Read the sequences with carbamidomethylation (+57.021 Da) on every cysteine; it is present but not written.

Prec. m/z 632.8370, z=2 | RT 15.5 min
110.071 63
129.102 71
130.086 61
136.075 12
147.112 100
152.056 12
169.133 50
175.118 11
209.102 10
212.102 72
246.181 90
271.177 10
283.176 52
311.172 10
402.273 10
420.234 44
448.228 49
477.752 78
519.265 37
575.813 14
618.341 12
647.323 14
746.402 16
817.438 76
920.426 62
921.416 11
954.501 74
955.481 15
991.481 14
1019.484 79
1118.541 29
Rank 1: GGPVHAQSEGVVK - 0.99
Modifications: none
Molecular formula: C54H89N17O18
Cleavages seen: 10 of 12
Precursor neutral mass: 1263.659 Da
Residues the ladder does not order: S8-E9
Assigned peaks:
| m/z | ion |
|---|---|
| 110.071 | Imm-H |
| 129.102 | y1-H2O |
| 130.086 | y1-NH3 |
| 147.112 | y1 |
| 209.102 | int HA |
| 212.102 | b3 |
| 246.181 | y2 |
| 283.176 | a4 |
| 311.172 | b4 |
| 402.273 | y4 |
| 420.234 | a5 |
| 448.228 | b5 |
| 477.752 | y9++ |
| 519.265 | b6 |
| 575.813 | y11++ |
| 618.341 | y6 |
| 647.323 | b7 |
| 746.402 | y7 |
| 817.438 | y8 |
| 920.426 | b10 |
| 954.501 | y9 |
| 1019.484 | b11 |

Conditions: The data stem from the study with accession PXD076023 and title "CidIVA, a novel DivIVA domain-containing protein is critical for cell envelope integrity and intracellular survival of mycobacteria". Sample conditions: organism: Mycobacterium smegmatis; material: cell lysate immunoprecipitate; treatment: anti-FLAG pull-down; time: 12 h growth. Enzyme: trypsin. These are HCD spectra acquired on orbitrap.